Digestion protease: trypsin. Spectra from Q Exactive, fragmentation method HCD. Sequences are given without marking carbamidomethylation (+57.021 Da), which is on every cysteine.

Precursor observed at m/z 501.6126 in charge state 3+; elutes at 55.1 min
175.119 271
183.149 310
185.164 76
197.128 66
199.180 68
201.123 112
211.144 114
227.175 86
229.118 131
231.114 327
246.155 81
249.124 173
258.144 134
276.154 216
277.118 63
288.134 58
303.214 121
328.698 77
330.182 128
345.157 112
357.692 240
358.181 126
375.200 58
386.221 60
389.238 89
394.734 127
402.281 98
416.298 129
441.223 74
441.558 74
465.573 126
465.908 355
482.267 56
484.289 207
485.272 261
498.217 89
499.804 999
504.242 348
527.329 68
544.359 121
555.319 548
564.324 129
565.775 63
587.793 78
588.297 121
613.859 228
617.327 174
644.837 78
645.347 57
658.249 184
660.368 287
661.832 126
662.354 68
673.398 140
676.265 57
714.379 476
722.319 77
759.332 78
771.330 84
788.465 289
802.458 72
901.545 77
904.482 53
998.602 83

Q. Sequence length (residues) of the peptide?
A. It has 12 residues.

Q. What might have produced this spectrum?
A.
#1 EFVEPIKEEVRK | high, 99%

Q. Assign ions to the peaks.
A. 249.12 is a2; 277.12 is b2; 303.21 is y2; 386.22 is y6-NH3 2+; 394.73 is y6 2+; 402.28 is y3; 499.80 is y8 2+; 555.32 is y9-H2O 2+; 564.32 is y9 2+; 613.86 is y10 2+; 660.37 is y5; 788.47 is y6; 901.55 is y7; 998.60 is y8

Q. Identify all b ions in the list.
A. b2.

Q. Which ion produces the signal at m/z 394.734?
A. At m/z 394.734: y6 2+, corresponding to the last 6 residues (KEEVRK), charge 2+.

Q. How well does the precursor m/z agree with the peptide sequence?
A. The error is +1.3 ppm relative to the theoretical m/z of 501.6120.

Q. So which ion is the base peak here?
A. You are looking at y8 2+ at m/z 499.804, which corresponds to the last 8 residues (PIKEEVRK), charge 2+.